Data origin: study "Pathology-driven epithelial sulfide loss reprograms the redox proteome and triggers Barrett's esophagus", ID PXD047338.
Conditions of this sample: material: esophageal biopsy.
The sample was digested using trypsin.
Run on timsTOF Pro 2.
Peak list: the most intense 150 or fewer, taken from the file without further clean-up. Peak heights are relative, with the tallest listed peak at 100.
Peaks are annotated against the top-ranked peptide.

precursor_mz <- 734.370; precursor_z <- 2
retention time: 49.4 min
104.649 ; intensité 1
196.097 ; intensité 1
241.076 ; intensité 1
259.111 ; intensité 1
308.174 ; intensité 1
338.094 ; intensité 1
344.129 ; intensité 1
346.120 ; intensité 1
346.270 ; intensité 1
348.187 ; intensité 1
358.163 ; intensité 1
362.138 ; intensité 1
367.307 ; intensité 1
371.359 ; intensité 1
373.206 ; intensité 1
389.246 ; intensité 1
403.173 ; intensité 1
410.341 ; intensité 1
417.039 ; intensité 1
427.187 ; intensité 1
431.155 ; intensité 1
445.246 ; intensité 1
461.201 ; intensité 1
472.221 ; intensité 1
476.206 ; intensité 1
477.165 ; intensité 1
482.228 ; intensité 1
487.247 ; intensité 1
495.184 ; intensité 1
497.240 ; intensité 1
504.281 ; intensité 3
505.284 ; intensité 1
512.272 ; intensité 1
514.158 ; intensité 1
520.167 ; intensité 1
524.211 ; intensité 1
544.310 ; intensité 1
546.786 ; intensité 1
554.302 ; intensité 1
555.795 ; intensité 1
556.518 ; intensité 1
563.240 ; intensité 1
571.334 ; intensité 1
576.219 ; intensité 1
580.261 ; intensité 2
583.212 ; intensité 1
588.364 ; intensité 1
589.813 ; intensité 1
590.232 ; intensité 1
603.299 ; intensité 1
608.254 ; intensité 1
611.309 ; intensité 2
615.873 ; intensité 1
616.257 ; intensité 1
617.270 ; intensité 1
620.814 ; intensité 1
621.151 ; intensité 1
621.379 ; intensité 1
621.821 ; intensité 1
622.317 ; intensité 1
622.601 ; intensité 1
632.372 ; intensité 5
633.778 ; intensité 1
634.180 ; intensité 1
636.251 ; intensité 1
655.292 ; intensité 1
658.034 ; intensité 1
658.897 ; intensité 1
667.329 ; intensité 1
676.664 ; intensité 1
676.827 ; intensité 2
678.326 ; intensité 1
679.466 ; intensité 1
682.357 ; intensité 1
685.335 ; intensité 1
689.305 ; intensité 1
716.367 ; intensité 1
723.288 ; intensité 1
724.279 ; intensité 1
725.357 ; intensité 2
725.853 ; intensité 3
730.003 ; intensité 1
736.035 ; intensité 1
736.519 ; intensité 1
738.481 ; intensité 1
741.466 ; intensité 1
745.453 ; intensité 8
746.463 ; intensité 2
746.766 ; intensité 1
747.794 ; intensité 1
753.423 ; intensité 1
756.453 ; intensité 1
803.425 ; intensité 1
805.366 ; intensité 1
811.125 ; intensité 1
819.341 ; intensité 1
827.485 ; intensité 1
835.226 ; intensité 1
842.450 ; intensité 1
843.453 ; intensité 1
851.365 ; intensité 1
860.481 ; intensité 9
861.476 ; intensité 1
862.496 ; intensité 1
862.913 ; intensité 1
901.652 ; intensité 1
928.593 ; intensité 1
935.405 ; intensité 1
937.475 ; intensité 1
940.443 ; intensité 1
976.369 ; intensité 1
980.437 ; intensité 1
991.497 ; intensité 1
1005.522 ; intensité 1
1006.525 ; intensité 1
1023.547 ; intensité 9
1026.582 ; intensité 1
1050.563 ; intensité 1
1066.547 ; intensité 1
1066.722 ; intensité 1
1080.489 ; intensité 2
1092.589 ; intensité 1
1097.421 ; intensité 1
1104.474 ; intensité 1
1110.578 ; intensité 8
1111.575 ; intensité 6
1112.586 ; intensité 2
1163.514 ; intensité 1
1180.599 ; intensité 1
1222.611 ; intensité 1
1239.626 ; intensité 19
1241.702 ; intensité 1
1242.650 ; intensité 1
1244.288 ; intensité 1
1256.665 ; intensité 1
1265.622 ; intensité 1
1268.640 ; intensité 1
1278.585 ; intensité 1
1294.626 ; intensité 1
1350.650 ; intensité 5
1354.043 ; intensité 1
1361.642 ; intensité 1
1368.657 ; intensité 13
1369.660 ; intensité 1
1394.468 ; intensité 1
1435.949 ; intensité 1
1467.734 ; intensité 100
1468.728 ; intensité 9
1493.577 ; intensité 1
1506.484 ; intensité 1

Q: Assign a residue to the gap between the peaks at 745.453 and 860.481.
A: The interval measures 115.028 and matches aspartate (D), residue mass 115.027.

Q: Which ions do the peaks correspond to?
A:
y3 +TLR 389.25
y4 +D 504.28
y5 +K 632.37
y6 +L 745.45
y7 +D 860.48
y8 +Y 1023.55
y8^2 512.27
y9 +S 1110.58
y9^2 555.80
y10 +E 1239.63
y11 +E 1368.66
b3 +VEE 358.16
b5 +SY 608.25
b6 +D 723.29
y4-NH3 487.25
y8-H2O 1005.52
y9-H2O 1092.59
y9-H2O^2 546.79
y10-NH3 1222.61
y10-H2O^2 611.31
y11-H2O 1350.65
b4-H2O 427.19
b10-NH3 1163.51
a5 580.26
prec-H2O^2 725.36
prec-NH3^2 725.85
prec 1467.73
y4 iso1 505.28
y6 iso1 746.46
y8-H2O iso1 1006.53
y9 iso1 1111.58
y9 iso2 1112.59
y11 iso1 1369.66
prec iso1 1468.73

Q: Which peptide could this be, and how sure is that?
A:
1) VEESYDLKDTLR 99%

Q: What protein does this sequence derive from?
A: Serpin B3 (SERPINB3, P29508), residues 289 to 300.

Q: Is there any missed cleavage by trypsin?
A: 1, namely after K8.